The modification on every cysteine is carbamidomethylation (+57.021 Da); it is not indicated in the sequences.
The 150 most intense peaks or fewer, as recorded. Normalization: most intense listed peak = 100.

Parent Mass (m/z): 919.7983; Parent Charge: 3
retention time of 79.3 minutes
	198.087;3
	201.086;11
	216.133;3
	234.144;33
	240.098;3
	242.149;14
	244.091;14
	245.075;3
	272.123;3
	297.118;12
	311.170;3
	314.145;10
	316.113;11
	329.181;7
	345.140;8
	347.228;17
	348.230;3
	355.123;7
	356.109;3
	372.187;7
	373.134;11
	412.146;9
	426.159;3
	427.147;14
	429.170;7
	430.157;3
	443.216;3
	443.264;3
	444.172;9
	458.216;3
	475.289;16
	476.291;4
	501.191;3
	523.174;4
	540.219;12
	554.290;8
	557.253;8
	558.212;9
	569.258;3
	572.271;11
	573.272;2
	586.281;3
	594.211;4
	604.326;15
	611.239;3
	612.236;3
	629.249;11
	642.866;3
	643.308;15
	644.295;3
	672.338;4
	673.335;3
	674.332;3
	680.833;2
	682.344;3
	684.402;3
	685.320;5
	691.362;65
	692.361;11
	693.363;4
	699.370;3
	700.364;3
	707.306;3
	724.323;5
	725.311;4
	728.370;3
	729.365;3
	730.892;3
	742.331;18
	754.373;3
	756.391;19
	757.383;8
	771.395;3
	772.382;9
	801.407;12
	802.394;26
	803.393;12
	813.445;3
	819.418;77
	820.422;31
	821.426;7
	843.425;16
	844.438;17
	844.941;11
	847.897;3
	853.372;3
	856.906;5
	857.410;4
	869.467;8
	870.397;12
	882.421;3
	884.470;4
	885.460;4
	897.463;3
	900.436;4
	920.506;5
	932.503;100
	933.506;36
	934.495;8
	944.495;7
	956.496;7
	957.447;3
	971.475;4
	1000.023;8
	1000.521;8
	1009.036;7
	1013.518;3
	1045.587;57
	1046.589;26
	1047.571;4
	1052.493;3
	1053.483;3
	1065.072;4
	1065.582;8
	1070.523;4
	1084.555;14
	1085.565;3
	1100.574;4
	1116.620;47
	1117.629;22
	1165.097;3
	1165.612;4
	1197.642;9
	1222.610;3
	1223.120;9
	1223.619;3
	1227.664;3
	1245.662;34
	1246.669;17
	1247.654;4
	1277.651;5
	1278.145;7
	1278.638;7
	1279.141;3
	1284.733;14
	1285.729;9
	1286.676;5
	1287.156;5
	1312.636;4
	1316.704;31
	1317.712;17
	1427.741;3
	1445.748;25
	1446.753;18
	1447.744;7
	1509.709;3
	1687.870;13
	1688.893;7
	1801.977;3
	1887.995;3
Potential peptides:
1. GQQDEALQSLK[+114.0429]EAEALIQSEQLSK (99%)
Elemental formula: C115H193N33O45 | Calculated mass: 2756.3828 Da | Error: -3.5 ppm | Bonds covered: 20 of 23 | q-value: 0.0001 | Measured neutral mass: 2756.373 Da | Order not shown by the fragments: G1-Q2, S9-L10, S23-K24
Annotation:
ion	m/z
internal EA	201.09
y_2-H2O	216.13
y_2	234.14
internal LQ	242.15
internal QD	244.09
internal DE	245.08
internal AEA	272.12
b_3-NH3	297.12
internal LQS-H2O	311.17
b_3	314.15
internal DEA	316.11
internal LQS	329.18
internal QSE	345.14
y_3	347.23
y_3 iso1	348.23
internal QDE-H2O	355.12
internal K[+114.0429]E	372.19
internal QDE	373.13
b_4-NH3	412.15
b_4	429.17
internal QDEA	444.17
y_4	475.29
y_4 iso1	476.29
internal QQDE	501.19
b_5	558.21
y_5	604.33
b_6-H2O	611.24
b_6	629.25
y_6-NH3	674.33
y_6	691.36
y_6 iso1	692.36
y_6 iso2	693.36
b_7-H2O	724.32
b_7-NH3	725.31
b_7	742.33
y_7-H2O	801.41
y_7-NH3	802.39
y_7-NH3 iso1	803.39
y_7	819.42
y_7 iso1	820.42
y_7 iso2	821.43
y_14^2	844.44
y_14^2 iso1	844.94
b_15-H2O^2	847.90
b_8-NH3	853.37
b_15^2	856.91
b_15^2 iso1	857.41
b_8	870.40
y_8	932.50
y_8 iso1	933.51
y_16^2	944.50
y_17-NH3^2	1000.02
y_17-NH3^2 iso1	1000.52
y_9	1045.59
y_9 iso1	1046.59
b_10-H2O	1052.49
b_10-NH3	1053.48
y_18^2	1065.07
y_18^2 iso1	1065.58
b_10	1070.52
y_19^2	1100.57
y_10	1116.62
y_10 iso1	1117.63
y_20^2	1165.10
y_21^2	1222.61
y_21^2 iso1	1223.12
y_21^2 iso2	1223.62
y_11-H2O	1227.66
y_11	1245.66
y_11 iso1	1246.67
y_22-H2O^2	1277.65
y_22-H2O^2 iso1	1278.15
y_22-H2O^2 iso2	1278.64
y_22-H2O^2 iso3	1279.14
y_22^2	1286.68
b_11	1312.64
y_12	1316.70
y_12 iso1	1317.71
y_13-H2O	1427.74
y_13	1445.75
y_13 iso1	1446.75
y_13 iso2	1447.74
y_14	1687.87
y_16	1888.00

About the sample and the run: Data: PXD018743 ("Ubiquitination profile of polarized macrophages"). The sample material stems from Mus musculus. The sample: material: macrophages; treatment: lipopolysaccharide; extract: K-ε-GG ubiquitin remnant peptide enrichment. Proteins were cut into peptides with trypsin. Run on Q Exactive, fragmented with HCD.